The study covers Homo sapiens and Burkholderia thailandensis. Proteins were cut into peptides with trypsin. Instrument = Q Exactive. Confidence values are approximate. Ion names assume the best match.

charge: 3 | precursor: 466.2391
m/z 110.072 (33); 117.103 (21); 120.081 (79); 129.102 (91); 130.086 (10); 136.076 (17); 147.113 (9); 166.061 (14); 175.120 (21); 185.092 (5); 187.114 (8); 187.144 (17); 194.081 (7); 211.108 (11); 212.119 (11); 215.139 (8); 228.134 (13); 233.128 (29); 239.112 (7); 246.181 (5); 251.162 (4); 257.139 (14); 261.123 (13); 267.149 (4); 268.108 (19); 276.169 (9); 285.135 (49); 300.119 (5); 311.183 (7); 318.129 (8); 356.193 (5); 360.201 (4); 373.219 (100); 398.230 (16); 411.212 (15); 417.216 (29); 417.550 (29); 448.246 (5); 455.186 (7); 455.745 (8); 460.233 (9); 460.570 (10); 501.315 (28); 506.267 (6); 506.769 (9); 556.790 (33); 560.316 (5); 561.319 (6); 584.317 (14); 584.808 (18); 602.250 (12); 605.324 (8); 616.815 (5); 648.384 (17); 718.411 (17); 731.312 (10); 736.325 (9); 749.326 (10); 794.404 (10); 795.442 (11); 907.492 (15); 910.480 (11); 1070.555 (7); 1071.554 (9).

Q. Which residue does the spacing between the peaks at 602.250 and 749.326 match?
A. Spacing 147.076 -> phenylalanine (F), residue mass 147.068.

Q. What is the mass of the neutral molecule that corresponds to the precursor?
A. A neutral mass of 1395.695 Da follows from (m/z − 1.00728) × 3.

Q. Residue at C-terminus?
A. Arginine, written R.

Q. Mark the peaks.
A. 175.12 -> y1 +R, 276.17 -> y2 +T, 373.22 -> y3 +P, 187.11 -> y3++, 501.32 -> y4 +K, 251.16 -> y4++, 648.38 -> y5 +F, 795.44 -> y6 +F, 398.23 -> y6++, 910.48 -> y7 +D, 455.75 -> y7++, 506.27 -> y8++ +T, 556.79 -> y9++ +T, 417.22 -> y10+++ +H, 285.14 -> b2 +FH, 602.25 -> b5 +TTD, 749.33 -> b6 +F, 356.19 -> y3-NH3, 616.82 -> y10-NH3++, 731.31 -> b6-H2O, 257.14 -> a2, 460.23 -> precursor-H2O+++, 460.57 -> precursor-NH3+++, 239.11 -> HT internal, 300.12 -> TTD-H2O internal, 318.13 -> TTD internal, 455.19 -> HTTD internal, 110.07 -> immonium H, 120.08 -> immonium F, 417.55 -> y10+++ iso1

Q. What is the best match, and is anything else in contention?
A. FHTTDFFKPTR
Confidence: 0.99